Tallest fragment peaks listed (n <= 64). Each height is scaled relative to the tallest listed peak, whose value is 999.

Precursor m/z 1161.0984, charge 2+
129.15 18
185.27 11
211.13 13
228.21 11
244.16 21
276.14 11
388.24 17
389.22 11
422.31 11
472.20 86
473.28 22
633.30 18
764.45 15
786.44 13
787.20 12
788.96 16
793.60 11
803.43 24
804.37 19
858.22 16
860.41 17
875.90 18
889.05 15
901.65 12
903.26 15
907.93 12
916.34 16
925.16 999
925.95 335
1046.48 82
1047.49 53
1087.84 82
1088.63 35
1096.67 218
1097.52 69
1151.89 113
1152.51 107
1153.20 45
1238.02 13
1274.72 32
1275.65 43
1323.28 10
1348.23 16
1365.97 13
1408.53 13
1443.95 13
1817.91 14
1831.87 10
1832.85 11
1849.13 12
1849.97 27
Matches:
  ARFEELNADLFRGTLDPVEK via the M+1 peak [0.35]
Neutral mass: 2320.182 Da (M+1 peak)
Identified fragments:
129.15 18 ?
185.27 11 ?
211.13 13 b2-NH3+
228.21 11 ?
244.16 21 ?
276.14 11 y2+
388.24 17 ?
389.22 11 ?
422.31 11 ?
472.20 86 y4+
473.28 22 y4+ iso1
633.30 18 b5+
764.45 15 ?
786.44 13 ?
787.20 12 ?
788.96 16 ?
793.60 11 ?
803.43 24 ?
804.37 19 ?
858.22 16 ?
860.41 17 b7+
875.90 18 ?
889.05 15 ?
901.65 12 ?
903.26 15 ?
907.93 12 ?
916.34 16 ?
925.16 999 b16++
925.95 335 ?
1046.48 82 b9+
1047.49 53 b9+ iso1
1087.84 82 b19++
1088.63 35 ?
1096.67 218 ?
1097.52 69 ?
1151.89 113 p-H2O++
1152.51 107 p-NH3++
1153.20 45 ?
1238.02 13 ?
1274.72 32 y11+
1275.65 43 ?
1323.28 10 ?
1348.23 16 ?
1365.97 13 ?
1408.53 13 ?
1443.95 13 ?
1817.91 14 ?
1831.87 10 ?
1832.85 11 ?
1849.13 12 ?
1849.97 27 ?

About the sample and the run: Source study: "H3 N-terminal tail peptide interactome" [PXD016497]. The sample comes from Xenopus laevis. Experimental condition: material: egg extract; extract: biotinylated H3.3 N-terminal tail peptide pull-down, streptavidin beads. Proteolysis was carried out with trypsin. Spectra from Orbitrap Fusion, fragmentation method HCD. Fragment tolerance: 0.5 m/z.